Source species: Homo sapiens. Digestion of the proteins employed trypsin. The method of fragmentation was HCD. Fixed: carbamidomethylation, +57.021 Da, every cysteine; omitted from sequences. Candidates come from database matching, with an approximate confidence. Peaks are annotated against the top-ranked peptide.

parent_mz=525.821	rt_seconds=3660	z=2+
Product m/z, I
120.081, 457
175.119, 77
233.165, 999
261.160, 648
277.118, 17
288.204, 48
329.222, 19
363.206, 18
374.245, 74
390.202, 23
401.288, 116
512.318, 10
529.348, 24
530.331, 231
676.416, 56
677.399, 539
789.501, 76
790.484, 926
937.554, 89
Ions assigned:
  175.12 y1 +R
  288.20 y2 +L
  401.29 y3 +L
  530.33 y4 +Q[Deamidated]
  677.40 y5 +F
  790.48 y6 +L
  937.55 y7 +F
  261.16 b2 +LF
  374.25 b3 +L
  512.32 y4-H2O
  233.17 a2
  277.12 FQ[Deamidated] internal
  390.20 LFQ[Deamidated] internal
  120.08 F immonium
Candidate peptides:
1. LFLFQ[Deamidated]LLR | confident
Modifications: deamidation on Q5; Theoretical neutral mass: 1049.6274 Da; Intensity explained: 96%; Observed mass: 1049.627 Da; Residues whose order the peaks leave open: none